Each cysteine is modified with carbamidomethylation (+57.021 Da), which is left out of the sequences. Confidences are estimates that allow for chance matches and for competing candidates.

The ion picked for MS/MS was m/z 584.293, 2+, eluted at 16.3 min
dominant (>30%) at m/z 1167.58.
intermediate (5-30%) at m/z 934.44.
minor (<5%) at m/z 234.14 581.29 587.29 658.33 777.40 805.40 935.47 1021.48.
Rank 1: RAPFDAFESK - 99%
Mods: none
Molecular formula: C53H78N14O16
Calculated mass: 1166.5720 Da
Explained intensity: 99%
Cleavages seen: 5 of 9
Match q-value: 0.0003
Observed mass: 1166.571 Da
Residues the ladder does not order: R1-D5
Labelled peaks:
y2: 234.14
y5: 581.29
b5: 587.29
b6: 658.33
a7: 777.40
b7: 805.40
b8: 934.44
b9: 1021.48
prec: 1167.58

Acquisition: Experimental condition: organism: Schwanniomyces etchellsii; strain: CECT 11406; material: yeast cells. Peptides were produced with trypsin as the protease. MS used: TripleTOF 6600+.